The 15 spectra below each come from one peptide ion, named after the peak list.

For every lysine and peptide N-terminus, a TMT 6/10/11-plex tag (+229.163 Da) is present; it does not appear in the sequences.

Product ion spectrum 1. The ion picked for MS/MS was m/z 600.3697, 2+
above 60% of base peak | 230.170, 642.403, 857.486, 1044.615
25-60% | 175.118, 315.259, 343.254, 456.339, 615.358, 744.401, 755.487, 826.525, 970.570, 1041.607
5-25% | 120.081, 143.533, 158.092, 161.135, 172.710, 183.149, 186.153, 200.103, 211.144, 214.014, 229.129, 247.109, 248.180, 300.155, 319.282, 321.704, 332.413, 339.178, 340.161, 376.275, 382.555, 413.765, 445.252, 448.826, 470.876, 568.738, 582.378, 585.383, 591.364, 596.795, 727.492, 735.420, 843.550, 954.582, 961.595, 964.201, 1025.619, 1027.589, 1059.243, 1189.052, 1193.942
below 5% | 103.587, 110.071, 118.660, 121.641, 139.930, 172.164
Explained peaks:
  158.092 y1-NH3
  175.118 y1
  200.103 int AQ
  229.129 y2-NH3
  230.170 intact tag
  300.155 int LEG
  315.259 a1
  343.254 b1
  445.252 y4
  456.339 b2
  585.383 b3
  591.364 prec-H2O^2+
  615.358 y6
  642.403 b4
  727.492 a5
  744.401 y7
  755.487 b5
  826.525 b6
  857.486 y8
  954.582 b7
  1025.619 b8
Match: LLEGLAQAR
Assignment confidence: 0.99
Error: +1.0 ppm
Neutral mass: 1198.725 Da

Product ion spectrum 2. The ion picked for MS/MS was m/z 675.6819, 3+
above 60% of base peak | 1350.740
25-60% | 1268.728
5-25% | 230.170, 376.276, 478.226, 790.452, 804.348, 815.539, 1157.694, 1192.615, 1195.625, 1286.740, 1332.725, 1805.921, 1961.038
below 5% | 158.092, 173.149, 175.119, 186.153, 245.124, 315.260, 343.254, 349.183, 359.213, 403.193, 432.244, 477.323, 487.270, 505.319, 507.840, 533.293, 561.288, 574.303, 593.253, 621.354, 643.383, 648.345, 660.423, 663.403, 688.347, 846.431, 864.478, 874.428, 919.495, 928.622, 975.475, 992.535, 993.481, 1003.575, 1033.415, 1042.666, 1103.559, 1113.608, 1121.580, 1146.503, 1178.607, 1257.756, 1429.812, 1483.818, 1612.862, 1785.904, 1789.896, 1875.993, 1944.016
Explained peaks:
  158.092 y1-NH3
  175.119 y1
  230.170 intact tag
  245.124 y2-NH3
  315.260 a1
  343.254 b1
  349.183 y3
  478.226 y4
  593.253 y5
  643.383 b7^2+
  804.348 y7-CH4SO
  815.539 b3
  928.622 b4
  1033.415 y9-CH4SO
  1042.666 b5
  1146.503 y10-CH4SO
  1157.694 b6
  1268.728 b7-NH3
  1483.818 b9-CH4SO
  1612.862 b10-CH4SO
Match: IKDINDQM(+15.99)DESSR
Assignment confidence: 0.99
Error: -0.6 ppm
Neutral mass: 2024.024 Da

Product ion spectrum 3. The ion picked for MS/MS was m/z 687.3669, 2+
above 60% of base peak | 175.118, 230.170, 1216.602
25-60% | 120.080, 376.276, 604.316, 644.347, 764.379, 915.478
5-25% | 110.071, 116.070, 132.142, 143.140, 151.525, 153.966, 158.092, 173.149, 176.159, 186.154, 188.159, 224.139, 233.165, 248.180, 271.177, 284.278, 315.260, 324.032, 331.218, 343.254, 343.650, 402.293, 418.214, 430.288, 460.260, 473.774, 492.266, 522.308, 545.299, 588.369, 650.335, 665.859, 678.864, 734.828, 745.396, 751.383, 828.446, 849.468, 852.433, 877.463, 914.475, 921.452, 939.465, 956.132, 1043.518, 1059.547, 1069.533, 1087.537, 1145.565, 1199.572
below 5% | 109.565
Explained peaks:
  120.080 imm(F)
  158.092 y1-NH3
  175.118 y1
  230.170 intact tag
  271.177 y2-NH3
  331.218 b1
  460.260 b2
  522.308 y4
  604.316 b4
  751.383 b5
  852.433 b6
  914.475 y8
  921.452 b7-H2O
  939.465 b7
  1043.518 y9
Match: TESGFTSFIR
Assignment confidence: 0.99
Error: +0.2 ppm
Neutral mass: 1372.719 Da

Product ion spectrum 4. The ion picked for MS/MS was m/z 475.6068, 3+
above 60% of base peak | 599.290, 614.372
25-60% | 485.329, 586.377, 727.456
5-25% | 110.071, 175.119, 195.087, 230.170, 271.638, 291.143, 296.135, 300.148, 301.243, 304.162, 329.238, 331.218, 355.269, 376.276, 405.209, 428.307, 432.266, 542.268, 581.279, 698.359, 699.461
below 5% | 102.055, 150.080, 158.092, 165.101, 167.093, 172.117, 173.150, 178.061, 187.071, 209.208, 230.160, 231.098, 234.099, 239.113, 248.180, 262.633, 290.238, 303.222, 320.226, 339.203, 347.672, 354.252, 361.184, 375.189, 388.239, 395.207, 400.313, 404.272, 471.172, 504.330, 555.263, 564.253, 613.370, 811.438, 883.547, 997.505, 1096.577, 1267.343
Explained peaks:
  102.055 imm(E)
  110.071 imm(H)
  158.092 y1-NH3
  167.093 int GH-CO
  175.119 y1
  187.071 int GE
  195.087 int GH
  230.170 intact tag
  231.098 int TE
  239.113 int HT
  262.633 y4-H2O^2+
  271.638 y4^2+
  291.143 y5-H2O^2+
  296.135 int GHT
  300.148 y5^2+
  301.243 a1
  304.162 y2
  329.238 b1
  400.313 a2
  405.209 y3
  428.307 b2
  485.329 b3
  542.268 y4
  581.279 y5-H2O
  586.377 a4
  599.290 y5
  614.372 b4
  698.359 y6
  699.461 a5
  727.456 b5
  811.438 y7
  883.547 b7
  997.505 y9
  1096.577 y10
Match: VVGELVGHTER
Assignment confidence: 0.99
Error: -0.0 ppm
Neutral mass: 1423.799 Da

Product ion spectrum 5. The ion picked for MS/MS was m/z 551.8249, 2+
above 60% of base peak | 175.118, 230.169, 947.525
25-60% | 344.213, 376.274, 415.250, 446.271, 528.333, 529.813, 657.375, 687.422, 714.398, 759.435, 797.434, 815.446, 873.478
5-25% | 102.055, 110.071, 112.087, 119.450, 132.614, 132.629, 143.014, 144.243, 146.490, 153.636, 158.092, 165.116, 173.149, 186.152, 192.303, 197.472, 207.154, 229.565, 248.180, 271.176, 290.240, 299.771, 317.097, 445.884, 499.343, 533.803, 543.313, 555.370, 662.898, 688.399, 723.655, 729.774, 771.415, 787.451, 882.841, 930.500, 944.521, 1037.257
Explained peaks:
  102.055 imm(E)
  112.087 imm(R-NH3)
  158.092 y1-NH3
  175.118 y1
  230.169 intact tag
  271.176 y2-NH3
  344.213 b1
  415.250 b2
  446.271 y4
  528.333 b3
  543.313 prec-NH3^2+
  657.375 b4
  688.399 y6
  714.398 b5
  759.435 y7
  787.451 a6
  797.434 b6-H2O
  815.446 b6
Match: NALEGTLR
Assignment confidence: 0.99
Error: +0.7 ppm
Neutral mass: 1101.635 Da

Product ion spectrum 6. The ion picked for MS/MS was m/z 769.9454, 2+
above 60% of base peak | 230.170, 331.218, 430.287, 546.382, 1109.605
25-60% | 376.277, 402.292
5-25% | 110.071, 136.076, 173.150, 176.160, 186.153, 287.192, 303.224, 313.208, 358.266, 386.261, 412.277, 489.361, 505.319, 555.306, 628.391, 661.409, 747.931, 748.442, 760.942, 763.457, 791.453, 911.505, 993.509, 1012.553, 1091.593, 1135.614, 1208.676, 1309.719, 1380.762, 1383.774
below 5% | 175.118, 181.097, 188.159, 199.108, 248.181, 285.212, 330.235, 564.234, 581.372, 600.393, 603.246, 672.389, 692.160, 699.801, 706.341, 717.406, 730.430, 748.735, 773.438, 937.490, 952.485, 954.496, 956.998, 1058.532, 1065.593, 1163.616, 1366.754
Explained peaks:
  136.076 imm(Y)
  181.097 int PT-H2O
  199.108 int PT
  230.170 intact tag
  303.224 a1
  331.218 b1
  358.266 y1-H2O
  376.277 y1
  402.292 a2
  412.277 b2-H2O
  430.287 b2
  489.361 y2
  546.382 y3
  555.306 y8^2+
  564.234 int PTYSD
  600.393 a4
  628.391 b4
  661.409 y4
  730.430 y5-H2O
  748.442 y5
  760.942 prec-H2O^2+
  763.457 a5
  773.438 b5-H2O
  791.453 b5
  911.505 y6
  993.509 b7
  1012.553 y7
  1091.593 y8-H2O
  1109.605 y8
  1135.614 a9
  1163.616 b9
  1208.676 y9
Match: TVPTYSDGLK
Assignment confidence: 0.99
Error: +0.3 ppm
Neutral mass: 1537.876 Da

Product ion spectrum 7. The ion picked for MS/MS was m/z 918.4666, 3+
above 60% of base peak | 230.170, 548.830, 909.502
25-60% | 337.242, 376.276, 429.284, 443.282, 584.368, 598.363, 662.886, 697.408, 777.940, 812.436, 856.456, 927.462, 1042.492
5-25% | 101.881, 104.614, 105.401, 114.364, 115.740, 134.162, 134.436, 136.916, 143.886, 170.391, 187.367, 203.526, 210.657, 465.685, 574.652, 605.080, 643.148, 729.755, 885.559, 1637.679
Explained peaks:
  230.170 intact tag
  376.276 y1
  443.282 b4^2+
  548.830 b6^2+
  598.363 b7^2+
  662.886 b8^2+
  697.408 y4
  812.436 y5
  856.456 b12^2+
  885.559 b4
  927.462 y6
  1042.492 y7
Match: NKPSPNVESGNEDDDSSFK
Assignment confidence: 0.99
Error: +0.7 ppm
Neutral mass: 2752.378 Da

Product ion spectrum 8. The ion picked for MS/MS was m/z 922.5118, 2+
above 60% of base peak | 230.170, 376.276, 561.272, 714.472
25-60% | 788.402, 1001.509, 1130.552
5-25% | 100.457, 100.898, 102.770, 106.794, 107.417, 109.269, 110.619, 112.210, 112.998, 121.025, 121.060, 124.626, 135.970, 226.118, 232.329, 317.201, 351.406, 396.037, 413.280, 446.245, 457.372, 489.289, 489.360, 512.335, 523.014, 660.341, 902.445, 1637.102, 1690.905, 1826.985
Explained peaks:
  226.118 int PQ
  230.170 intact tag
  317.201 b1
  376.276 y1
  446.245 b2
  489.360 y2
  561.272 b3
  660.341 b4
  714.472 y4
  788.402 b5
  902.445 b6
  1001.509 b7
  1130.552 b8
Match: SEDVQNVEPQIK
Assignment confidence: 0.99
Error: -0.1 ppm
Neutral mass: 1843.009 Da

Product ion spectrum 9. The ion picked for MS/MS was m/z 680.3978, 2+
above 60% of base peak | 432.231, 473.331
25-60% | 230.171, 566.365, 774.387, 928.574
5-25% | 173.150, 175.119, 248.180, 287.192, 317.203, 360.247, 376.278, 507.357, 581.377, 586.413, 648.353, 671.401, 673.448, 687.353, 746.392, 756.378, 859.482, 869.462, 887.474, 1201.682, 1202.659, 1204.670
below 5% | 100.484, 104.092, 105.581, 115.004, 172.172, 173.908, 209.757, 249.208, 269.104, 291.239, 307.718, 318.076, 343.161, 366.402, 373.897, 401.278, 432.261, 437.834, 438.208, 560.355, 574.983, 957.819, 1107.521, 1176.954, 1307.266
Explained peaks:
  230.171 intact tag
  317.203 b1
  343.161 int PSAS
  376.278 y1
  432.231 b2
  473.331 y2
  586.413 y3
  671.401 prec-H2O^2+
  673.448 y4
  687.353 b5
  746.392 a6
  756.378 b6-H2O
  774.387 b6
  859.482 a7
  869.462 b7-H2O
  887.474 b7
  928.574 y7
Match: SDPSASIPK
Assignment confidence: 0.99
Error: -0.1 ppm
Neutral mass: 1358.781 Da

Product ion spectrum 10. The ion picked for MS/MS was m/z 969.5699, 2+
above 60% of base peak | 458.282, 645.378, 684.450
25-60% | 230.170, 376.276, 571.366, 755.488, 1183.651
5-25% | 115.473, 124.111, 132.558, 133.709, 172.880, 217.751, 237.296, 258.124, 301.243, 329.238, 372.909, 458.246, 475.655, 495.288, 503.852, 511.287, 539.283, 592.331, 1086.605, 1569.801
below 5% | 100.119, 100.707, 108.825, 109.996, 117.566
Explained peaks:
  230.170 intact tag
  301.243 a1
  329.238 b1
  376.276 y1
  458.282 b2
  539.283 int PPTGSV
  571.366 b3
  592.331 y10^2+
  645.378 y4
  684.450 b4
  755.488 b5
  1086.605 y9
  1183.651 y10
Match: VEILAPPTGSVPGDK
Assignment confidence: 0.99
Error: +0.7 ppm
Neutral mass: 1937.125 Da

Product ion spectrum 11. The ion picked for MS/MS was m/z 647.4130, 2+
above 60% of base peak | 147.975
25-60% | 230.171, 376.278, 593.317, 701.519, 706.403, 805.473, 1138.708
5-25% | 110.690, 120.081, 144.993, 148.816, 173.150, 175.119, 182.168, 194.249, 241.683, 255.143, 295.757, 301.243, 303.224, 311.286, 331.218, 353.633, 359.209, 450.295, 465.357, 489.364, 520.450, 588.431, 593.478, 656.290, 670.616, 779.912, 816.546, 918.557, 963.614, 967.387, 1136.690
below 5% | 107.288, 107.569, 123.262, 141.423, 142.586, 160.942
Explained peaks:
  120.081 imm(F)
  230.171 intact tag
  303.224 a1
  331.218 b1
  376.278 y1
  450.295 a2
  489.364 y2
  588.431 y3
  593.317 b3
  701.519 y4
  706.403 b4
  805.473 b5
  816.546 y5
  918.557 b6
  963.614 y6
Match: TFDLVLK
Assignment confidence: 0.99
Error: +0.4 ppm
Neutral mass: 1292.811 Da

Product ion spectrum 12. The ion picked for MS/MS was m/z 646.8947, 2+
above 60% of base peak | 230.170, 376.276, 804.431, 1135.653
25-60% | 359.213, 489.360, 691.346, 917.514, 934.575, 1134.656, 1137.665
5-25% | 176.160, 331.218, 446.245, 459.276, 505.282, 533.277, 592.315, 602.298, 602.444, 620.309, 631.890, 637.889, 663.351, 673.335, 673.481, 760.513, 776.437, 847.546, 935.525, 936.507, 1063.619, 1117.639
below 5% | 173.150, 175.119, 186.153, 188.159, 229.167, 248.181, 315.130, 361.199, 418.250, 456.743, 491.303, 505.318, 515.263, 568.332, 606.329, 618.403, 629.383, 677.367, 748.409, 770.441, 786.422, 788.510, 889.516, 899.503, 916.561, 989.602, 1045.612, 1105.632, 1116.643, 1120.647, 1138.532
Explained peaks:
  230.170 intact tag
  331.218 a1
  359.213 b1
  376.276 y1
  418.250 a2
  446.245 b2
  459.276 y7-NH3^2+
  489.360 y2
  505.282 a3
  515.263 b3-H2O
  533.277 b3
  592.315 a4
  602.298 b4-H2O
  602.444 y3
  620.309 b4
  637.889 prec-H2O^2+
  663.351 a5
  673.335 b5-H2O
  673.481 y4
  691.346 b5
  760.513 y5
  776.437 a6
  786.422 b6-H2O
  804.431 b6
  847.546 y6
  889.516 a7
  899.503 b7-H2O
  916.561 y7-H2O
  917.514 b7
  934.575 y7
Match: ESSSALIK
Assignment confidence: 0.99
Error: -0.4 ppm
Neutral mass: 1291.775 Da

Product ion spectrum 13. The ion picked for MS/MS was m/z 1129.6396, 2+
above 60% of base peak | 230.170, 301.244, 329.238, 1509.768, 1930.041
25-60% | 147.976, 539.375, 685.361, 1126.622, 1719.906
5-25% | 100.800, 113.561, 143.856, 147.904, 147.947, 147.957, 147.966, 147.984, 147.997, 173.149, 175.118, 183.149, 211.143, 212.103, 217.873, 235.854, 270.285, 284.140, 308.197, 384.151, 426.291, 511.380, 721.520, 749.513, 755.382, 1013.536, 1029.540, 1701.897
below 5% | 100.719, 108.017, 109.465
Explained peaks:
  175.118 y1
  183.149 int PI-CO
  211.143 int PI
  212.103 int PN
  230.170 intact tag
  301.244 a1
  308.197 int PIP
  329.238 b1
  384.151 int PNGD
  426.291 b2
  511.380 a3
  539.375 b3
  685.361 y7
  721.520 a5
  749.513 b5
  755.382 y15^2+
  1013.536 y10
  1126.622 y11
  1509.768 y15
  1701.897 y17-H2O
  1719.906 y17
  1930.041 y19
Match: VPIPIPNGDIQSLPSTAGPR
Assignment confidence: 0.90
Error: +0.6 ppm
Neutral mass: 2257.265 Da

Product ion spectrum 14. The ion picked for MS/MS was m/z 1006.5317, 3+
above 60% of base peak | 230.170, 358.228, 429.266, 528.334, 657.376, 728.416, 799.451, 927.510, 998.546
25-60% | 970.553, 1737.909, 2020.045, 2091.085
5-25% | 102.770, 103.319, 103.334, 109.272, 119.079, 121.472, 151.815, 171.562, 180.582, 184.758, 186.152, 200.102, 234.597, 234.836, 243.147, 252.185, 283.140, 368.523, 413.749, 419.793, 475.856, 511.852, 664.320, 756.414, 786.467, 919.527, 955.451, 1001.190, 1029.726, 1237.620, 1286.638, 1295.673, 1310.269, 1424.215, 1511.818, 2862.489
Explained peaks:
  200.102 int AQ
  230.170 intact tag
  283.140 int PGQ
  358.228 b1
  429.266 b2
  528.334 b3
  657.376 b4
  728.416 b5
  756.414 y14^2+
  786.467 y6
  799.451 b6
  927.510 b7
  970.553 y8
  998.546 b8
  1511.818 y14
  1737.909 y16
  2020.045 y19
  2091.085 y20
Match: QAVEAAQAPGQPEAGAGREPSGPGQAK
Assignment confidence: 0.90
Error: +0.0 ppm
Neutral mass: 3016.573 Da

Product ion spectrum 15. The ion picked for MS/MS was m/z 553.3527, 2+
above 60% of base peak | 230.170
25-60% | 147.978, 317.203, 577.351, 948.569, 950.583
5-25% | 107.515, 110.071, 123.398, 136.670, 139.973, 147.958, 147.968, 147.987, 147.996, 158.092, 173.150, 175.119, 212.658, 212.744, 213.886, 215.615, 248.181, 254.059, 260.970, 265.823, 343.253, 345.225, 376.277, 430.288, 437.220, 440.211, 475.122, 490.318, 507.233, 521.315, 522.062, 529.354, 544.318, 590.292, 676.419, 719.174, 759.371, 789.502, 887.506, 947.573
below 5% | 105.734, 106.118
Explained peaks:
  230.170 intact tag
  317.203 b1
  376.277 y1
  430.288 b2
  490.318 y3
  529.354 b3
  577.351 y4
  676.419 y5
  789.502 y6
Match: SLVSGGK
Assignment confidence: 0.95
Error: -0.0 ppm
Neutral mass: 1104.691 Da

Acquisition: Origin (species): Canis lupus familiaris. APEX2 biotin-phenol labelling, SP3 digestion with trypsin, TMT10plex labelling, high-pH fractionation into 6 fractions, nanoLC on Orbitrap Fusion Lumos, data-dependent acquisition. The protease here was trypsin. The data come from Orbitrap Fusion Lumos.